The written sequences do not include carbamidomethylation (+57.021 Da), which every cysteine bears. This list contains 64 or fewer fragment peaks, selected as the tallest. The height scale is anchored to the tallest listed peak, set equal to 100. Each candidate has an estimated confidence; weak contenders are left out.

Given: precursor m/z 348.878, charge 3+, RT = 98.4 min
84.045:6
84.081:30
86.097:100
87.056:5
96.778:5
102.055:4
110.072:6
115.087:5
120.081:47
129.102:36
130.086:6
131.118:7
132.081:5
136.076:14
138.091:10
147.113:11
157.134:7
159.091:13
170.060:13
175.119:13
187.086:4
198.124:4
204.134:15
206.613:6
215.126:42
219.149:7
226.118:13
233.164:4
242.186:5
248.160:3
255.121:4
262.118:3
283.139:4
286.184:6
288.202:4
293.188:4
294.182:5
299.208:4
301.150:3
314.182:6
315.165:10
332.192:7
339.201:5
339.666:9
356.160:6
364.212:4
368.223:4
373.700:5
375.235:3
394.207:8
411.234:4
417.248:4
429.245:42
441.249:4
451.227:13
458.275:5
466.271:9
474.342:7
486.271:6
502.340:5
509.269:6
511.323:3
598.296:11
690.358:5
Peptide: IKLFNPQGK (confidence 99%)
Modified residues: none
Elemental formula: C49H81N13O12
Calculated monoisotopic mass: 1043.6128 Da
Share of listed intensity explained: 64%
Cleavages seen: 8 of 8
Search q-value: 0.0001
Precursor neutral mass: 1043.612 Da
Order taken from the database: none
Peaks accounted for:
84.045:6 <imm. Q-17>
84.081:30 <imm. K-17>
86.097:100 <imm. L/I>
87.056:5 <imm. N>
96.778:5 <?>
102.055:4 <?>
110.072:6 <?>
115.087:5 <?>
120.081:47 <imm. F>
129.102:36 <y1-18>
130.086:6 <y1-17>
131.118:7 <?>
132.081:5 <?>
136.076:14 <?>
138.091:10 <?>
147.113:11 <y1>
157.134:7 <?>
159.091:13 <?>
170.060:13 <?>
175.119:13 <?>
187.086:4 <?>
198.124:4 <internal PQ-28>
204.134:15 <y2>
206.613:6 <y4-17^2>
215.126:42 <y4^2>
219.149:7 <?>
226.118:13 <internal PQ>
233.164:4 <?>
242.186:5 <b2>
248.160:3 <?>
255.121:4 <?>
262.118:3 <internal FN>
283.139:4 <internal PQG>
286.184:6 <?>
288.202:4 <?>
293.188:4 <?>
294.182:5 <?>
299.208:4 <?>
301.150:3 <?>
314.182:6 <y3-18>
315.165:10 <y3-17>
332.192:7 <y3>
339.201:5 <?>
339.666:9 <?>
356.160:6 <?>
364.212:4 <?>
368.223:4 <?>
373.700:5 <?>
375.235:3 <?>
394.207:8 <?>
411.234:4 <y4-18>
417.248:4 <?>
429.245:42 <y4>
441.249:4 <b8-17^2>
451.227:13 <?>
458.275:5 <?>
466.271:9 <y8^2>
474.342:7 <a4>
486.271:6 <?>
502.340:5 <b4>
509.269:6 <?>
511.323:3 <?>
598.296:11 <?>
690.358:5 <y6>

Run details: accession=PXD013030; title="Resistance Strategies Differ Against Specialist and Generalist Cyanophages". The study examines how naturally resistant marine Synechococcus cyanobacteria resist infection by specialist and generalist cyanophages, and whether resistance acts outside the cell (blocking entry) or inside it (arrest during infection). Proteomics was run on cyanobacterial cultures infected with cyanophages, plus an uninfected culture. The sample: organism: Synechococcus; treatment: cyanophage infection. Enzymatic digestion was performed using trypsin. Tandem mass spectra were obtained on Q Exactive by means of HCD fragmentation.